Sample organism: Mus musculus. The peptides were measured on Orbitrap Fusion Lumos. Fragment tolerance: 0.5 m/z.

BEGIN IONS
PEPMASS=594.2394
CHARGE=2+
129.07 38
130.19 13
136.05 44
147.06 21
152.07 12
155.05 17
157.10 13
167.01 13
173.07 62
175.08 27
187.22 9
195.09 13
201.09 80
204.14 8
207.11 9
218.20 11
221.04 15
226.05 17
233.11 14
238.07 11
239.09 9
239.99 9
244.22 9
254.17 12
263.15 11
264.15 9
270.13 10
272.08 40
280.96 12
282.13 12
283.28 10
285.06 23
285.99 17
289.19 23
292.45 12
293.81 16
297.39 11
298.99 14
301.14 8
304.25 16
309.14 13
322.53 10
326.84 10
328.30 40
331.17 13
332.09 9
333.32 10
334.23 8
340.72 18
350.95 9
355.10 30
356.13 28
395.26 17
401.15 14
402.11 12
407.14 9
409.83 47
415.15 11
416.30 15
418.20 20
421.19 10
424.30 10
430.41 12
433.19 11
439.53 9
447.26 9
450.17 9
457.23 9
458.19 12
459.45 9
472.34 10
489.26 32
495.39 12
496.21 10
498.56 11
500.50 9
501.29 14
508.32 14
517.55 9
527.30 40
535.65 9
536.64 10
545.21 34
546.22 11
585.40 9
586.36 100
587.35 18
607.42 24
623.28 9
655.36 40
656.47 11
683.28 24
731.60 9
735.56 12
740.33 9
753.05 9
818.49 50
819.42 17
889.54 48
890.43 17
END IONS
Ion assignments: 175.08 -> y1; 289.19 -> y2; 418.20 -> y3; 489.26 -> y4; 586.36 -> y5; 201.09 -> b2; 272.08 -> b3; 157.10 -> y1-H2O; 401.15 -> y3-NH3; 655.36 -> y6-H3PO4; 328.30 -> y6-H3PO4 2+; 818.49 -> y7-H3PO4; 409.83 -> y7-H3PO4 2+; 889.54 -> y8-H3PO4; 254.17 -> b3-H2O; 173.07 -> a2; 244.22 -> a3; 545.21 -> precursor-H3PO4 2+; 585.40 -> precursor-H2O 2+; 136.05 -> imm. Y; 587.35 -> y5 isotope; 656.47 -> y6-H3PO4 isotope; 819.42 -> y7-H3PO4 isotope; 890.43 -> y8-H3PO4 isotope
Candidate: AEAYS[Phospho]PAENR
Est. probability: 99%
Modifications: phosphorylation on S5; Theoretical neutral mass: 1186.4656 Da; Intensity explained: 45%; Bonds covered: 7 of 9; Source protein: ATP-binding cassette sub-family D member 2 (Abcd2, Q61285); Protein positions: 54-63; Organism: Mus musculus